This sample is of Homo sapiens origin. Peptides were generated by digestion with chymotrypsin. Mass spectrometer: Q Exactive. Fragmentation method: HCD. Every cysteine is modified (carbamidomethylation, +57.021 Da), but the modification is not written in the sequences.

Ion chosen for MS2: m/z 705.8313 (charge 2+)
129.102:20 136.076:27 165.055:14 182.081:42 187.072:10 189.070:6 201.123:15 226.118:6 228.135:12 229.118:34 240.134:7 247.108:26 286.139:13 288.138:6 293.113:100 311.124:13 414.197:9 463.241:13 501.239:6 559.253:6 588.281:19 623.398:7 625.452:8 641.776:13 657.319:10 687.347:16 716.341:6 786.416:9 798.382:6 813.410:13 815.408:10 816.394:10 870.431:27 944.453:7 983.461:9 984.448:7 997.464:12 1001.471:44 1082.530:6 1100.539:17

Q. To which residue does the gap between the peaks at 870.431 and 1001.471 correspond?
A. The observed gap, 131.040, agrees with the residue mass of methionine (M), 131.040.

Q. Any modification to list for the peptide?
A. No reportable modification.

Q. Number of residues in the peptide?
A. Number of residues: 13.

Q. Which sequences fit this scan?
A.
* ADVQKDGVGMVEY (high, 99%)

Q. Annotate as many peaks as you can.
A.
182.081	y1
311.124	y2
997.464	y9
187.072	b2
286.139	b3
414.197	b4
657.319	b6
813.410	b8
870.431	b9
1001.471	b10
501.239	b10(2+)
1100.539	b11
293.113	y2-H2O
983.461	b10-H2O
984.448	b10-NH3
1082.530	b11-H2O
189.070	internal GM
201.123	internal VE-CO
228.135	internal VQ
229.118	internal VE
288.138	internal VGM
136.076	Imm-Y